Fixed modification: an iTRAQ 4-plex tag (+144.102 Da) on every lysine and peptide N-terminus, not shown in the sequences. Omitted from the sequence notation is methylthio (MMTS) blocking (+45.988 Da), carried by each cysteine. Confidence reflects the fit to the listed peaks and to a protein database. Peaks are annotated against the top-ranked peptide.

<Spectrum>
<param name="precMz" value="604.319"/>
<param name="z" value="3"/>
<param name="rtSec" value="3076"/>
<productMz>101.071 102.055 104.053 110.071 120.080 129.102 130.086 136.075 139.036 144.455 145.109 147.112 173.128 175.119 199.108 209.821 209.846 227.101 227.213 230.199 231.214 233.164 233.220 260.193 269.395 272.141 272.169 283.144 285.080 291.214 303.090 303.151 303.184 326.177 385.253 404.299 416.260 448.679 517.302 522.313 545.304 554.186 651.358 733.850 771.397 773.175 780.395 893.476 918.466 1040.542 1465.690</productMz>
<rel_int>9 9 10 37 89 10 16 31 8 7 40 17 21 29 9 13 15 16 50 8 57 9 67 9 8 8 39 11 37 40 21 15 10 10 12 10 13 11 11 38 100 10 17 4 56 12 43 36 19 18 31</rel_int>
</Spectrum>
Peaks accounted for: 102.055 [imm(E)] | 110.071 [imm(H)] | 120.080 [imm(F)] | 145.109 [whole tag] | 175.119 [y1] | 199.108 [internal EP-CO] | 227.101 [internal EP] | 230.199 [a1] | 272.169 [y2] | 326.177 [y5^2] | 385.253 [y3] | 416.260 [b3] | 522.313 [y4] | 545.304 [b4] | 651.358 [y5] | 771.397 [b6] | 780.395 [y6] | 893.476 [y7] | 918.466 [b7] | 1040.542 [y8]
Ranked matches: {"LSAEPEFLEQ[Deamidated]HIPR": "99%"}
Modifications: deamidation on Q10 | Formula: C79[13C]3H127N20[15N]O25 | Share of listed intensity explained: 52% | Cleavages seen: 10 of 13 | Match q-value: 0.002 | Residues the ladder does not order: L1-A3, P5-E6

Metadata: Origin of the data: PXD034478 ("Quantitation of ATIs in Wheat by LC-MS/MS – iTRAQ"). The study's record names Triticum aestivum and Triticum turgidum subsp. durum. Amylase/trypsin inhibitors (ATIs) were silenced in common wheat (Bobwhite, by RNAi) and durum wheat (Svevo, by CRISPR-Cas9 editing), and controls and silenced lines were compared by several LC-MS/MS quantitation approaches. In this iTRAQ dataset each durum or common wheat repetition combined the control cultivar (two channels) and one silenced line (two channels) in a 4-plex, fractionated into 12 high-pH fractions. Sample conditions: material: wholemeal flour (grain); extract: total extractable protein (50% 1-propanol, Tris-HCl, DTT), tryptic peptides; itraq mix: control cultivar (114, 116) and ATI-silenced line (115, 117). Digestion: trypsin. Instrument for these spectra: Q Exactive HF.